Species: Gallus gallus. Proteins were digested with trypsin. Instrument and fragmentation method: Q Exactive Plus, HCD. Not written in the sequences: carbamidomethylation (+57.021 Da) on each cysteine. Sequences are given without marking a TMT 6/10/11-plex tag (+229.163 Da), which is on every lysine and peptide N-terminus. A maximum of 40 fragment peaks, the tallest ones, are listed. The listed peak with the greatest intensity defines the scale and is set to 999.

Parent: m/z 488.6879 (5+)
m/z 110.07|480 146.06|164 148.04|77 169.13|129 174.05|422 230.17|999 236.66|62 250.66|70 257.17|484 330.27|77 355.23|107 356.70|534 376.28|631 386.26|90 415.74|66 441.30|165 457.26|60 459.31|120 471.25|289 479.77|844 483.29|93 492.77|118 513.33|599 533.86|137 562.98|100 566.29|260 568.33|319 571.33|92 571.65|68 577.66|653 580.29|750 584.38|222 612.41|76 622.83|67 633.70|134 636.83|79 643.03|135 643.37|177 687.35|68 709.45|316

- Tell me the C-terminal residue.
  Lysine, symbol K.

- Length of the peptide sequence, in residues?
  It has 14 residues.

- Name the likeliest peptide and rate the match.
  RNPDTQW(diox)ITKPVHK
Probability: 0.90

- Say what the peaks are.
  376.28,y1
513.33,y2
257.17,y2(2+)
612.41,y3
709.45,y4
355.23,y4(2+)
533.86,y5(2+)
584.38,y6(2+)
250.66,b2(2+)
356.70,b4(2+)
471.25,b6(2+)
580.29,b7(2+)
636.83,b8(2+)
687.35,b9(2+)
577.66,b10(3+)
643.03,b12(3+)
483.29,b2-NH3
441.30,int TK-H2O
459.31,int TK
110.07,immonium H
230.17,tag ion
643.37,b12(3+)+i

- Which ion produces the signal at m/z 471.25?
  The ion observed at m/z 471.25 is b6(2+). It represents the first 6 residues (RNPDTQ), charge 2+.

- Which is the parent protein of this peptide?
  Large ribosomal subunit protein eL15 (RPL15, P51417), residues 105 to 118.

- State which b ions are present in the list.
  b2, b4, b6, b7, b8, b9, b10 and b12.